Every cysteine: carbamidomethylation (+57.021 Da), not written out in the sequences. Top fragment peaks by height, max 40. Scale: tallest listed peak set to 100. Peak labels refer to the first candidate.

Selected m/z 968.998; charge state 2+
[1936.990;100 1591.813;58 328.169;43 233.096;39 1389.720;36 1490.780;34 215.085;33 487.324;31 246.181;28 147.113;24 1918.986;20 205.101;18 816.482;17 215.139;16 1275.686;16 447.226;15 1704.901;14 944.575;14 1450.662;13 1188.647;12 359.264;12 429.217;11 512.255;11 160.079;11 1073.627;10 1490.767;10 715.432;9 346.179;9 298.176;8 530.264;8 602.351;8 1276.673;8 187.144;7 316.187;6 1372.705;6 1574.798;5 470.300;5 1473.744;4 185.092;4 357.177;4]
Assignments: {"y1 +K": 147.11, "y2 +V": 246.18, "y3 +L": 359.26, "y4 +Q": 487.32, "y5 +D": 602.35, "y6 +L": 715.43, "y7 +T": 816.48, "y8 +K": 944.58, "y9 +E": 1073.63, "y10 +D": 1188.65, "y11 +S": 1275.69, "y12 +N": 1389.72, "y13 +T": 1490.77, "y14 +T": 1591.81, "y15 +I": 1704.90, "b2 +MT": 233.10, "b3 +I": 346.18, "b4 +T": 447.23, "b13": 1450.66, "y4-NH3": 470.30, "y12-NH3": 1372.71, "y13-NH3": 1473.74, "y14-NH3": 1574.80, "b2-H2O": 215.09, "b3-H2O": 328.17, "b4-H2O": 429.22, "b5-H2O": 530.26, "a2": 205.10, "parent": 1936.99, "internal TI-CO": 187.14, "internal TI": 215.14, "internal TIT-H2O": 298.18, "internal TIT": 316.19, "internal LDQ": 357.18}
Peptide call: MTITTNSDEKTLDQLVK (confidence 0.99)
Mods: none | Molecular formula: C81H141N21O31S | Calculated mass: 1935.9823 Da | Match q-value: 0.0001 | From protein: Acetolactate synthase small subunit (ilvH, A0A060HPD7) | Precursor neutral mass: 1935.981 Da | Residues whose order the peaks leave open: M1-T2

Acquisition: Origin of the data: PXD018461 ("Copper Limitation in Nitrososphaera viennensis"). The sample comes from Nitrososphaera viennensis EN76. Recorded for this sample: strain: EN76; material: cells; treatment: copper limitation (TETA chelator); time: 13 days; extract: TRIzol protein extract. enzyme=trypsin. Instrument | Q Exactive Plus. Multiply charged fragments may be listed at their singly charged m/z, since the data were charge-deconvoluted.